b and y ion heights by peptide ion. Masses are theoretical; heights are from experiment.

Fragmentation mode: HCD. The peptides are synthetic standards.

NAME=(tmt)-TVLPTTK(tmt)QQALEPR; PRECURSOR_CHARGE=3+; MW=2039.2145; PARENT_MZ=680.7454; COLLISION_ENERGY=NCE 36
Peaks
(175.1190 16%) <y1>
(272.1717 100%) <y2>
(331.2179 18%) <b1>
(401.2143 2%) <y3>
(430.2863 28%) <b2>
(514.2984 2%) <y4>
(543.3704 32%) <b3>
(585.3355 5%) <y5>
(599.8589 3%) <y8^2+>
(600.3918 9%) <b7^2+>
(664.4211 8%) <b8^2+>
(700.9066 2%) <y10^2+>
(713.3940 3%) <y6>
(728.4504 15%) <b9^2+>
(741.4708 3%) <b5>
(749.4330 30%) <y11^2+>
(763.9689 22%) <b10^2+>
(805.9750 11%) <y12^2+>
(820.5110 17%) <b11^2+>
(841.4526 5%) <y7>
(855.5092 7%) <y13^2+>
(885.0323 48%) <b12^2+>
(933.5587 6%) <b13^2+>
(1198.7106 3%) <y8>
(1299.7582 2%) <y9>
(1400.8059 2%) <y10>
(1497.8586 11%) <y11>
(1610.9427 2%) <y12>

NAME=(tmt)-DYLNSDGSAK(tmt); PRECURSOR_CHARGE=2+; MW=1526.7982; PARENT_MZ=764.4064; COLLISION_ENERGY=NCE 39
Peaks
(345.1971 100%) <b1>
(376.2757 42%) <y1>
(447.3128 18%) <y2>
(508.2605 59%) <b2>
(534.3448 9%) <y3>
(591.3663 71%) <y4>
(621.3445 30%) <b3>
(706.3933 12%) <y5>
(735.3875 21%) <b4>
(793.4253 16%) <y6>
(822.4195 6%) <b5>
(907.4683 16%) <y7>
(937.4465 29%) <b6>
(994.4679 4%) <b7>
(1020.5523 8%) <y8>
(1081.4999 6%) <b8>
(1152.5371 4%) <b9>
(1183.6156 7%) <y9>

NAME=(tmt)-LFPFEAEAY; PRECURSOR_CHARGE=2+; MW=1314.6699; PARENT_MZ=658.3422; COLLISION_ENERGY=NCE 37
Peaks
(182.0812 28%) <y1>
(253.1183 13%) <y2>
(343.2543 21%) <b1>
(490.3227 100%) <b2>
(587.3754 4%) <b3>
(734.4438 58%) <b4>
(863.4865 70%) <b5>
(934.5236 31%) <b6>
(1063.5662 13%) <b7>
(1134.6033 1%) <b8>